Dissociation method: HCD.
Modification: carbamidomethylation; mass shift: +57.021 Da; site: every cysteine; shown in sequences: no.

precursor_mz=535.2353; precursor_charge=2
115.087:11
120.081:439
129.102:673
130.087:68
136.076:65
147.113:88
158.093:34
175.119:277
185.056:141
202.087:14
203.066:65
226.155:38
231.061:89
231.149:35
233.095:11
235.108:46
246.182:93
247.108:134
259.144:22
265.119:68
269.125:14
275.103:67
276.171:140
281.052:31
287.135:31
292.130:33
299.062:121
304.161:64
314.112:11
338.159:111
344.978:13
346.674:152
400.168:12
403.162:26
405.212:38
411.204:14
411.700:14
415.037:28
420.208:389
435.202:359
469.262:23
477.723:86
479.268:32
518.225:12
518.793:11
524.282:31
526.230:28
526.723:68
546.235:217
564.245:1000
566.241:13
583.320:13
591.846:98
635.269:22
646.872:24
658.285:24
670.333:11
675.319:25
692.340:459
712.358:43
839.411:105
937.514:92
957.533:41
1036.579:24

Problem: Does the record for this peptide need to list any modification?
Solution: No modification to report.

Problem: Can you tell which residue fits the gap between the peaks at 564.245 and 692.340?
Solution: Taking the difference yields 128.095, in agreement with lysine (K), residue mass 128.095.

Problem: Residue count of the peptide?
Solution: It contains 8 residues.

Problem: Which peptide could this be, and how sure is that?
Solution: DDFKEMER
Match probability: 0.99

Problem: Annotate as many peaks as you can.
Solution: {"y4": 564.25, "y5": 692.34, "imm(F)": 120.08, "y6²⁺": 420.21, "y3": 435.20, "y1": 175.12, "y4-H2O": 546.24, "y5²⁺": 346.67, "internal FK": 276.17, "y5-NH3²⁺": 338.16, "y6": 839.41, "b2": 231.06, "y7²⁺": 477.72, "p-NH3²⁺": 526.72, "a2": 203.07, "y2": 304.16, "internal FKE": 405.21, "y1-NH3": 158.09, "y2-NH3": 287.14, "p-H2O²⁺": 526.23, "y5-NH3": 675.32, "b5": 635.27, "y6-H2O²⁺": 411.20, "internal KEME": 518.23}

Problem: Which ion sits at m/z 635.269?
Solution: At m/z 635.269: b5, corresponding to the first 5 residues (DDFKE), charge 1+.